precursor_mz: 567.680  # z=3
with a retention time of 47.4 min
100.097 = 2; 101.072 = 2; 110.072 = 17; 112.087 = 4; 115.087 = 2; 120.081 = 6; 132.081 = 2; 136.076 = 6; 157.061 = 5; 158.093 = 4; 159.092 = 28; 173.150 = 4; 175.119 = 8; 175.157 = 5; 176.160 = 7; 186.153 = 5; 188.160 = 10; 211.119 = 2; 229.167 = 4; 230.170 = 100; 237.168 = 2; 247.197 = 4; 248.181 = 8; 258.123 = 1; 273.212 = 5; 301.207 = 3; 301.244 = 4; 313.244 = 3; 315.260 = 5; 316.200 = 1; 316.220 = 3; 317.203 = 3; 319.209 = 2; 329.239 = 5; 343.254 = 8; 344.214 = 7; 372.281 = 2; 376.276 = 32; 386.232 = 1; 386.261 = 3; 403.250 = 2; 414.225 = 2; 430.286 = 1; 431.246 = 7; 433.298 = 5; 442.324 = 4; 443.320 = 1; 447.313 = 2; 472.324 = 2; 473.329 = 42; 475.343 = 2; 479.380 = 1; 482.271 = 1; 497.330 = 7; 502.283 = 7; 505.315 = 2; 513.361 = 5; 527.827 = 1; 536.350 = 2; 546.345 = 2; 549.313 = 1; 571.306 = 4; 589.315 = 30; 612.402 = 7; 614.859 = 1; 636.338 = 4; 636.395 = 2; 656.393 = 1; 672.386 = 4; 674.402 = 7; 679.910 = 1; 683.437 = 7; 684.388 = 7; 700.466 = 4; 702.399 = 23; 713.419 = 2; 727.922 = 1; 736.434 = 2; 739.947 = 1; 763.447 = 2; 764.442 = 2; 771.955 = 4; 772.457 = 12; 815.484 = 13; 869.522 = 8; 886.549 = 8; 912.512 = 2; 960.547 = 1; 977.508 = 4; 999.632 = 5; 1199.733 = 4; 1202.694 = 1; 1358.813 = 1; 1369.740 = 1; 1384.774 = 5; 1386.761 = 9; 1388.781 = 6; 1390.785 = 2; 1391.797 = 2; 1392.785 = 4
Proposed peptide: (+229.16)-NSASLIWARPK(+229.16)
Certainty: firm
Other candidates: none
Molecular formula: C72[13C]8H131N19[15N]2O19 | Share of listed intensity explained: 57% | Cleavages seen: 9 of 10 | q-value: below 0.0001 | Measured neutral mass: 1700.018 Da | Order not shown by the fragments: A8-R9
Peaks accounted for: 112.09 is imm. R-NH3 | 159.09 is imm. W | 230.17 is whole tag | 237.17 is y2++ | 258.12 is internal WA | 316.22 is a1 | 344.21 is b1 | 376.28 is y1 | 403.25 is a2 | 414.23 is internal WAR | 431.25 is b2 | 473.33 is y2 | 502.28 is b3 | 571.31 is b4-H2O | 589.32 is b4 | 612.40 is y3-NH3 | 614.86 is b9++ | 674.40 is a5 | 683.44 is y4-NH3 | 684.39 is b5-H2O | 700.47 is y4 | 702.40 is b5 | 815.48 is b6 | 869.52 is y5-NH3 | 886.55 is y5 | 999.63 is y6

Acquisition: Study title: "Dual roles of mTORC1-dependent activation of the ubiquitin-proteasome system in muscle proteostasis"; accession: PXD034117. The sample material stems from Mus musculus. Sample conditions: material: skeletal muscle. Proteins were digested with trypsin. For these measurements the instrument was Q Exactive HF.